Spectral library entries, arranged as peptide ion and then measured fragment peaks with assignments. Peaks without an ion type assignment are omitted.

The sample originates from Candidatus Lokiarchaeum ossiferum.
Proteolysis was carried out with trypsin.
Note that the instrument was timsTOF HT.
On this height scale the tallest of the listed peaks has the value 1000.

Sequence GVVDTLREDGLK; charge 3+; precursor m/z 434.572
• 317.217:246 y3
• 432.246:63 y4
• 466.262:76 y8²⁺
• 514.774:88 y9-H2O²⁺
• 523.775:546 y9²⁺
• 561.294:108 y5
• 564.808:78 y10-NH3²⁺
• 573.311:833 y10²⁺
• 573.814:1000 y10²⁺ isotope
• 622.845:106 y11²⁺
• 717.401:65 y6
• 830.483:72 y7
• 931.521:74 y8
• 1046.545:168 y9
Chance of being right: 99%

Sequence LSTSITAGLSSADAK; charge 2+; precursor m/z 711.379
• 474.291:214 a5
• 491.243:339 y5
• 502.287:183 b5
• 508.271:157 y11-H2O²⁺
• 578.283:165 y6
• 654.839:67 y14²⁺
• 691.356:104 y7
• 748.387:221 y8
• 819.415:486 y9
• 920.467:1000 y10
Chance of being right: 99%

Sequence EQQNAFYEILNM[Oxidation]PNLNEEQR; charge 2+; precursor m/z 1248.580
• 368.154:54 b3-H2O
• 432.214:93 y3
• 472.221:75 internal LNM[Oxidation]P
• 553.244:77 b5-H2O
• 571.248:174 b5
• 675.307:389 y5
• 718.315:219 b6
• 743.878:89 y12²⁺
• 788.385:81 y6
• 864.352:76 b7-NH3
• 902.428:86 y7
• 992.409:75 b8-H2O
• 999.486:1000 y8
• 1010.428:85 b8
• 1095.515:54 a9
• 1105.482:74 b9-H2O
• 1106.487:79 b9-NH3
• 1111.010:73 y18-H2O²⁺
• 1123.501:129 b9
• 1146.522:148 y9
• 1218.584:63 b10-H2O
• 1236.580:267 b10
• 1239.582:146 parent-H2O²⁺
• 1240.074:390 parent-NH3²⁺
• 1240.572:662 parent-NH3²⁺ isotope
• 1260.557:156 y10
• 1373.640:132 y11
• 1497.670:52 b12
Chance of being right: 99%